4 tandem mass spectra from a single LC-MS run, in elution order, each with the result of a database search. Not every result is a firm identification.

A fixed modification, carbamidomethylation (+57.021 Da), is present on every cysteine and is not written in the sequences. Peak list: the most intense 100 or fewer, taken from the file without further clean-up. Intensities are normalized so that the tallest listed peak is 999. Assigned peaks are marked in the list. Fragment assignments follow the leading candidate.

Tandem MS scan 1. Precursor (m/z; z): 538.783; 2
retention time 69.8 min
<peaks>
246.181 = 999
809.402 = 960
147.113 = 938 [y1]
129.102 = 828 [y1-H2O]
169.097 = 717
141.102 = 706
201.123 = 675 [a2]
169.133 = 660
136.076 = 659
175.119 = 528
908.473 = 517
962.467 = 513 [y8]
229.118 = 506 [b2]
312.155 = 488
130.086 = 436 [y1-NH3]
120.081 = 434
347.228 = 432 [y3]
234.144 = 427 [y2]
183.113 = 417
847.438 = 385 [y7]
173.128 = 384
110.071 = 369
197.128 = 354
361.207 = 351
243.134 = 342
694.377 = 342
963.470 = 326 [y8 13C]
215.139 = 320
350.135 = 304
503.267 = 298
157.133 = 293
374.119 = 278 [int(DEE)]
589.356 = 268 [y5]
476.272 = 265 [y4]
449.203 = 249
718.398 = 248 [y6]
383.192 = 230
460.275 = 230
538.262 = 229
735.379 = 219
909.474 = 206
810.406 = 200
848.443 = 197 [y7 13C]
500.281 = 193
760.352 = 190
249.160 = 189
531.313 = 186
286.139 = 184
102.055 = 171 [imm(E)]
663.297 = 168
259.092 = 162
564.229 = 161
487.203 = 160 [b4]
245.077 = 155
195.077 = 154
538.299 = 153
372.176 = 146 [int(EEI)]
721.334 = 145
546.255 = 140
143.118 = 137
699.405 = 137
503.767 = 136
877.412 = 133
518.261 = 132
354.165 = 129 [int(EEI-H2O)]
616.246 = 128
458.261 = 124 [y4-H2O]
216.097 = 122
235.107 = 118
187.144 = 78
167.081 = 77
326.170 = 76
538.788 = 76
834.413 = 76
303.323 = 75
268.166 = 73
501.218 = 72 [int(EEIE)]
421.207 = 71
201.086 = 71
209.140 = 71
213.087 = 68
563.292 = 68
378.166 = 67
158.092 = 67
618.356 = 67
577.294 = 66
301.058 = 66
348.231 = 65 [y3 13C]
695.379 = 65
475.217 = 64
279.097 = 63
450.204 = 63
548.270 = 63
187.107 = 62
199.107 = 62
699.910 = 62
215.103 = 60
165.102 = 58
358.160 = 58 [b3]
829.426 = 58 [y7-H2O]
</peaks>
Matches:
- LDEEIELSK via the M+1 peak: 99%
Explained intensity: 31%

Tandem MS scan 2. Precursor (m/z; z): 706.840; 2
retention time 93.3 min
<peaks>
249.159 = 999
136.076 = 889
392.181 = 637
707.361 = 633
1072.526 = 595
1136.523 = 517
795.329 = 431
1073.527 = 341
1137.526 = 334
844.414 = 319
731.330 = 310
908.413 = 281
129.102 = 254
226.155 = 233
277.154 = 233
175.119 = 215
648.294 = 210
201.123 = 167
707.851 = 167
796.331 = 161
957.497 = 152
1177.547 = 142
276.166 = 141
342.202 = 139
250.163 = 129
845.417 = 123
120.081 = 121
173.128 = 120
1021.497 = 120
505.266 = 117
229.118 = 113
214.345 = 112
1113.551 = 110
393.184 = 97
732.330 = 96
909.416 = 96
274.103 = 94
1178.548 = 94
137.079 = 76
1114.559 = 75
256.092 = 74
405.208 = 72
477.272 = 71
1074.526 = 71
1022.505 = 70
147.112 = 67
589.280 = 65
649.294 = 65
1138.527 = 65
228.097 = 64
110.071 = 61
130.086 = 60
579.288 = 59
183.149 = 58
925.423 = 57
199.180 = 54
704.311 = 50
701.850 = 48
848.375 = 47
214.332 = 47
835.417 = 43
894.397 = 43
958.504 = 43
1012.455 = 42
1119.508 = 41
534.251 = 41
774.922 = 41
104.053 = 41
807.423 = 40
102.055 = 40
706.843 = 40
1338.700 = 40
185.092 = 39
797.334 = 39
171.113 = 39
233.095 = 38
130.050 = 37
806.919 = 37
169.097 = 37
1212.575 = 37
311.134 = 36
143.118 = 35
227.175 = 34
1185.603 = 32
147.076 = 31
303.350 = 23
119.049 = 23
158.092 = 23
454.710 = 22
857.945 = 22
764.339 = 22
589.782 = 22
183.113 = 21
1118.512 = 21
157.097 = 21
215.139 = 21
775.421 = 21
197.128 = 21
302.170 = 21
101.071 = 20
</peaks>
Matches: unassigned

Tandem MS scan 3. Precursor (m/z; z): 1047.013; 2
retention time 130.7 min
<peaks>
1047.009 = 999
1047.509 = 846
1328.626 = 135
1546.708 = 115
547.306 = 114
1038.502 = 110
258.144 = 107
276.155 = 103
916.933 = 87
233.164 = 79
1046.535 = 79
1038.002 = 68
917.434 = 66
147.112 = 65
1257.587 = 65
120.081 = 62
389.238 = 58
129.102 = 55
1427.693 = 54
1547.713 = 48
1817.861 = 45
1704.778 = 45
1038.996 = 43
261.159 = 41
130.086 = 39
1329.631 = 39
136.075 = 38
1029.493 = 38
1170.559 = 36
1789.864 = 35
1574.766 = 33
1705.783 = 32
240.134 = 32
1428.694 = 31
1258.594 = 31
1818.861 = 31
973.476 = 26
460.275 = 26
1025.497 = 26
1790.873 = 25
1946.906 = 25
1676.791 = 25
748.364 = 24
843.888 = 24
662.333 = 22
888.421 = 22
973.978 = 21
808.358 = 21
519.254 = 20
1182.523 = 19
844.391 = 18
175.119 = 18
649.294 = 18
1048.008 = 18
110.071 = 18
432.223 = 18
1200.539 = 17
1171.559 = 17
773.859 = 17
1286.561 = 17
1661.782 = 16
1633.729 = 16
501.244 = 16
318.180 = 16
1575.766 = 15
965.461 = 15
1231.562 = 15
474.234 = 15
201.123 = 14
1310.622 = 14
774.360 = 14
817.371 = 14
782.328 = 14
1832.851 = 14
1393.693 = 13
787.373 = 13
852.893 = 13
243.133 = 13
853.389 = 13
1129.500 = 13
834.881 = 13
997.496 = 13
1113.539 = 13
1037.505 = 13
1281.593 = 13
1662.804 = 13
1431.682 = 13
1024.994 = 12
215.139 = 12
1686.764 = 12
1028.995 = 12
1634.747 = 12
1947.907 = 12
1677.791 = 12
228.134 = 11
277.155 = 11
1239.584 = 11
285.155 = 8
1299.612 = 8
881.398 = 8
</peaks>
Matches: unassigned

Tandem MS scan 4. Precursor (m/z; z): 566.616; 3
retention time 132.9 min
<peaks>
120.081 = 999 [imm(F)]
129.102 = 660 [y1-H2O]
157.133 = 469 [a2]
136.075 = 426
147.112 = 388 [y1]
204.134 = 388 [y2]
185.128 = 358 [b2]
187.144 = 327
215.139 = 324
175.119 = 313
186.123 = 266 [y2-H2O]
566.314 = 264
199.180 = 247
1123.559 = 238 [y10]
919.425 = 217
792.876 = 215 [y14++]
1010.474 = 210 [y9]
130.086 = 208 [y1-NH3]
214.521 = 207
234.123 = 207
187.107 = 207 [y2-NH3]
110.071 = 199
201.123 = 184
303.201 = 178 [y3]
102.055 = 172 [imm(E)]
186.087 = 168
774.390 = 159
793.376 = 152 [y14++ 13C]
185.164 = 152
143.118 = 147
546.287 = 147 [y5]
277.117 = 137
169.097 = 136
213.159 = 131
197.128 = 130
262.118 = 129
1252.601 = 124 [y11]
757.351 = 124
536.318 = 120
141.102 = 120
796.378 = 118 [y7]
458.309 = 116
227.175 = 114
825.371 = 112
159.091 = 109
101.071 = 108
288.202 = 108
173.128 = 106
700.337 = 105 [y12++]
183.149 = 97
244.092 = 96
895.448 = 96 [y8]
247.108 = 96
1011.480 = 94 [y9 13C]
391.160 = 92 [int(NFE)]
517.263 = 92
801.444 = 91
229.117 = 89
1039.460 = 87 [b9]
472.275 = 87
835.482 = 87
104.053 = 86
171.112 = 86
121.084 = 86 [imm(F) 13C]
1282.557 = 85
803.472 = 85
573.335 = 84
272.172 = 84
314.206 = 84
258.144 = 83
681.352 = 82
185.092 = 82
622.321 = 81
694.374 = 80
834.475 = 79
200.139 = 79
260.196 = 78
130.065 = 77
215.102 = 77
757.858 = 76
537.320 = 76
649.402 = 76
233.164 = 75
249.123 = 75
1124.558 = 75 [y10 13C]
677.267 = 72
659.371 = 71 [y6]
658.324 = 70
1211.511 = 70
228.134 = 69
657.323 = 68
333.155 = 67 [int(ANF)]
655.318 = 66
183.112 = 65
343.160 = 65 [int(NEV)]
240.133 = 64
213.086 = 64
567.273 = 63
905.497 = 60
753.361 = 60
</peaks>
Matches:
- IANFEIDVDINEVGK, carrying a sodium ion in place of a proton (+21.982 Da) at an undetermined site: 90%

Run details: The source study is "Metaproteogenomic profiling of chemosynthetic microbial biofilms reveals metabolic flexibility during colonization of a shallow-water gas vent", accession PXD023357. Conditions of this sample: organism: microbial mat metagenome (Epsilon- and Gammaproteobacteria); material: filamentous microbial biofilm; setting: shallow-water marine gas vent, about 3 m depth; extract: total protein, Laemmli buffer and urea, in-gel trypsin digest; method: label-free nanoLC-MS/MS, C18, Q Exactive HF, data-dependent acquisition. Protease: trypsin.